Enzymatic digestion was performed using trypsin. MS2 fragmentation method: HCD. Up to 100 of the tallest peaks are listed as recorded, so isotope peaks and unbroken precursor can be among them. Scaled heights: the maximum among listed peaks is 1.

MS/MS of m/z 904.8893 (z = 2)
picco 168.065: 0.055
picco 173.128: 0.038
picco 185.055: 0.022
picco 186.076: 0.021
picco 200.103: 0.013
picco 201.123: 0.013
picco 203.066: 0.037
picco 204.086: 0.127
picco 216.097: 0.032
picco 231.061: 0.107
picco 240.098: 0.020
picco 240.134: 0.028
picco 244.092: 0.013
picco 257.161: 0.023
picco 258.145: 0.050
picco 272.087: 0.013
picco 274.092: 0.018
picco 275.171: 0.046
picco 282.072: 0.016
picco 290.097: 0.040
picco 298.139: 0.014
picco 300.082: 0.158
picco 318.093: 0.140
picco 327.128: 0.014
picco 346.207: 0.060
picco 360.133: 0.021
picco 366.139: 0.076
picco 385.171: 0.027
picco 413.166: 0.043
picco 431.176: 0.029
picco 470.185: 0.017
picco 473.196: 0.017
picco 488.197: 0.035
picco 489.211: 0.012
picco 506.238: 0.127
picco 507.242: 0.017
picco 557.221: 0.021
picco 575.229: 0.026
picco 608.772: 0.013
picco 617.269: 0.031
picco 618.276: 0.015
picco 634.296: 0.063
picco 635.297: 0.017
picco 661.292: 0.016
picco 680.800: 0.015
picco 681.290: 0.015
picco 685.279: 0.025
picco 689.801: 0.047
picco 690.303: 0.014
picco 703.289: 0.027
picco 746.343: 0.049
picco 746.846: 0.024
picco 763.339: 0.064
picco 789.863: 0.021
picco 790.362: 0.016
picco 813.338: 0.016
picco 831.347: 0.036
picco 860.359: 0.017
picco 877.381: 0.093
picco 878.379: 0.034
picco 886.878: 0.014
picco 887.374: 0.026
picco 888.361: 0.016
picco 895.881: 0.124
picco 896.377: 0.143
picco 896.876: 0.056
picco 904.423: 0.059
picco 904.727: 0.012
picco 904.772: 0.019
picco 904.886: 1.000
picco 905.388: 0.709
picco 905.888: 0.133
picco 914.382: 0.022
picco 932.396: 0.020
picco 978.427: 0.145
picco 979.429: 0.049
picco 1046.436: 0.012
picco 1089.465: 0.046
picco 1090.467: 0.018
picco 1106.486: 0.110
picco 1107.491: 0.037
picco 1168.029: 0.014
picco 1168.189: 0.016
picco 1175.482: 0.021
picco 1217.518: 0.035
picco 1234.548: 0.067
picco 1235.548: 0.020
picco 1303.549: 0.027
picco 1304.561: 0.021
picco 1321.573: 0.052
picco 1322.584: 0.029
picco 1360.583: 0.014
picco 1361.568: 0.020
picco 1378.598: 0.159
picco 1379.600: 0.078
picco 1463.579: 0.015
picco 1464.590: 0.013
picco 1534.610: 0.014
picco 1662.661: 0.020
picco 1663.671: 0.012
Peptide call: DDSLGSQQTNEQC[Carbamidomethyl]AQK - 0.99
PTMs: carbamidomethylation on C13 | Elemental formula: C69H113N23O32S | Precursor mass error: -0.1 ppm | Share of listed intensity explained: 88% | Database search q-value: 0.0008 | Neutral mass: 1807.764 Da | Residues the ladder does not order: none
Fragment matches: [(904.886, "parent++"), (905.388, "parent++ isotope"), (1378.598, "y(12)"), (300.082, "b(3)-H2O"), (978.427, "y(8)"), (896.377, "parent-H2O++ isotope"), (318.093, "b(3)"), (905.888, "parent++ 2nd isotope"), (506.238, "y(4)"), (895.881, "parent-H2O++"), (1106.486, "y(9)"), (231.061, "b(2)"), (877.381, "y(7)"), (1379.600, "y(12) isotope"), (1234.548, "y(10)"), (763.339, "y(6)"), (634.296, "y(5)"), (346.207, "y(3)"), (896.876, "parent-H2O++ 2nd isotope"), (1321.573, "y(11)"), (258.145, "y(2)-NH3"), (746.343, "y(13)++"), (979.429, "y(8) isotope"), (689.801, "y(12)++"), (275.171, "y(2)"), (1089.465, "y(9)-NH3"), (413.166, "b(4)-H2O"), (290.097, "a(3)"), (173.128, "internal-SL-CO"), (203.066, "a(2)"), (1107.491, "y(9) isotope"), (831.347, "b(8)"), (1217.518, "y(10)-NH3"), (488.197, "b(5)"), (878.379, "y(7) isotope"), (216.097, "internal-SQ"), (617.269, "y(5)-NH3"), (1322.584, "y(11) isotope"), (431.176, "b(4)"), (703.289, "b(7)"), (575.229, "b(6)"), (685.279, "b(7)-H2O"), (746.846, "y(13)++ isotope"), (257.161, "y(2)-H2O"), (914.382, "b(9)-H2O"), (789.863, "y(14)++"), (1175.482, "b(11)"), (557.221, "b(6)-H2O"), (360.133, "internal-QC[Carbamidomethyl]A"), (1361.568, "y(12)-NH3"), (1662.661, "b(15)"), (932.396, "b(9)"), (1235.548, "y(10) isotope"), (1090.467, "y(9)-NH3 isotope"), (473.196, "internal-QTNE"), (507.242, "y(4) isotope"), (860.359, "y(7)-NH3"), (635.297, "y(5) isotope"), (470.185, "b(5)-H2O"), (661.292, "y(11)++"), (790.362, "y(14)++ isotope"), (813.338, "b(8)-H2O"), (680.800, "y(12)-H2O++"), (618.276, "y(5)-NH3 isotope"), (681.290, "y(12)-NH3++"), (1463.579, "b(13)"), (1360.583, "y(12)-H2O"), (690.303, "y(12)++ isotope"), (1534.610, "b(14)"), (200.103, "internal-AQ"), (1464.590, "b(13) isotope"), (244.092, "internal-NE"), (201.123, "internal-SL"), (608.772, "y(10)-H2O++"), (489.211, "y(4)-NH3"), (1046.436, "b(10)"), (1663.671, "b(15) isotope")]